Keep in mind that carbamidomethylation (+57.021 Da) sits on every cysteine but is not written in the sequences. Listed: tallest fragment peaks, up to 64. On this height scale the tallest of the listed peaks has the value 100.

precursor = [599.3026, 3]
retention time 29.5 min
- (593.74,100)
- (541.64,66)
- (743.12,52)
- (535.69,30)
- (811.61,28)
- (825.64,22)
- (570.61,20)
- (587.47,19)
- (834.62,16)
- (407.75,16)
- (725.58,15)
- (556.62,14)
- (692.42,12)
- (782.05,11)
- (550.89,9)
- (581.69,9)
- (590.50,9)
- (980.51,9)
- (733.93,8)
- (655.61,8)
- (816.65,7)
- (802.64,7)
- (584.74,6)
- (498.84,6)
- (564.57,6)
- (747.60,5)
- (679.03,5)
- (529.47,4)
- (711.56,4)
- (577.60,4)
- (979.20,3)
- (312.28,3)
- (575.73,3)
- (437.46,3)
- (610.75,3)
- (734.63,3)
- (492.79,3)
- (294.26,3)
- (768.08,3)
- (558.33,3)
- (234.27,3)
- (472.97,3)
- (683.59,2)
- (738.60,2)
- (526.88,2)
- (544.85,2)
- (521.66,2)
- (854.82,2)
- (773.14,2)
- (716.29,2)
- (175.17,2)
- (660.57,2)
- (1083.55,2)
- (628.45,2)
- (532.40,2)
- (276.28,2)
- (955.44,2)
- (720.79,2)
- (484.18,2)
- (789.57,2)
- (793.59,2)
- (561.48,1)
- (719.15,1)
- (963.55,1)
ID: SSHTYTRTERTEISK [very strong, 99%]
Molecular formula: C74H122N24O28; Monoisotopic mass: 1794.8860 Da; Mass error: -0.0 ppm; Matched intensity: 61%; Backbone bonds with an ion: 9 of 14
Marked peaks: precursor-H2O 3+ at 593.74, y13 3+ at 541.64, y12 2+ at 743.12, y13 2+ at 811.61, b14 2+ at 825.64, y14 3+ at 570.61, y10 3+ at 407.75, b12 2+ at 725.58, y11 2+ at 692.42, b13 2+ at 782.05, b14 3+ at 550.89, y12-H2O 2+ at 733.93, b5-H2O at 558.33, y2 at 234.27, b2 at 175.17, y8 at 963.55

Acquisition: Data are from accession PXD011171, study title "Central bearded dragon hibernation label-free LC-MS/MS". The sample derives from Pogona vitticeps. Cleaved with trypsin. For these measurements the instrument was Orbitrap Fusion Lumos. Fragments were measured at unit resolution, so match them within 0.5 m/z.